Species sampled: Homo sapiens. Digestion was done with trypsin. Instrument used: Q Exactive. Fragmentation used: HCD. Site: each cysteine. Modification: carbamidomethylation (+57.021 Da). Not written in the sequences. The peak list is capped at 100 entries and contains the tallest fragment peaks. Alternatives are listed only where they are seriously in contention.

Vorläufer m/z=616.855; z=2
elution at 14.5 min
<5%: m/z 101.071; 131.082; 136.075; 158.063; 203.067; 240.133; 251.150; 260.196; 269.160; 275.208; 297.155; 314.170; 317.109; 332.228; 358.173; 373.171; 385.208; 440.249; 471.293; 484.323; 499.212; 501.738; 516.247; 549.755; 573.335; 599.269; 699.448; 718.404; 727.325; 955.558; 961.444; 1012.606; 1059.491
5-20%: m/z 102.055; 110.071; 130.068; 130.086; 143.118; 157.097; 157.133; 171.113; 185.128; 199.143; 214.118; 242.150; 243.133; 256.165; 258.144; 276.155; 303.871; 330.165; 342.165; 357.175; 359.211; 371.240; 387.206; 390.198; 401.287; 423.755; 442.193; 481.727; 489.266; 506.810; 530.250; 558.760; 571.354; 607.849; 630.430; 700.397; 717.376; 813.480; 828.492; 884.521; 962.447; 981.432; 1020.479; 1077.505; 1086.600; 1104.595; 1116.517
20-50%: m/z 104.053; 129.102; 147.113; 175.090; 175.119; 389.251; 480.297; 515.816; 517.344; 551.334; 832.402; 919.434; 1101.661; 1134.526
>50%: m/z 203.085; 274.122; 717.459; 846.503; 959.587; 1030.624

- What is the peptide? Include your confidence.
  MAALESLKGGKK, 0.99

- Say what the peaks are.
  Imm-E = 102.055, Imm-M = 104.053, y1-H2O = 129.102, y1-NH3 = 130.086, y1 = 147.113, int. AL-CO = 157.133, a2 = 175.090, int. AL = 185.128, b2 = 203.085, int. LE = 243.133, int. AAL = 256.165, b3 = 274.122, y2 = 275.208, int. ALE = 314.170, int. LES = 330.165, y3 = 332.228, a4 = 359.211, y4-H2O = 371.240, int. AALE = 385.208, b4 = 387.206, y4 = 389.251, y8^2+ = 423.755, y9-H2O^2+ = 471.293, y9^2+ = 480.297, y10-H2O^2+ = 506.810, y10^2+ = 515.816, b5 = 516.247, y5 = 517.344, y11^2+ = 551.334, precursor-H2O^2+ = 607.849, y6 = 630.430, y7-H2O = 699.448, y7 = 717.459, y8-H2O = 828.492, y8 = 846.503, y9 = 959.587, y10-H2O = 1012.606, y10 = 1030.624, b11 = 1086.600, y11 = 1101.661
Another precursor seems to contribute: VGGTSDVEVNEK/2 at m/z 617.30, with b2 = 157.097, b3 = 214.118, y2 = 276.155, y3 = 390.198, y4 = 489.266, y6 = 717.376, y7 = 832.402, y8 = 919.434, y9 = 1020.479, y10 = 1077.505, y11 = 1134.526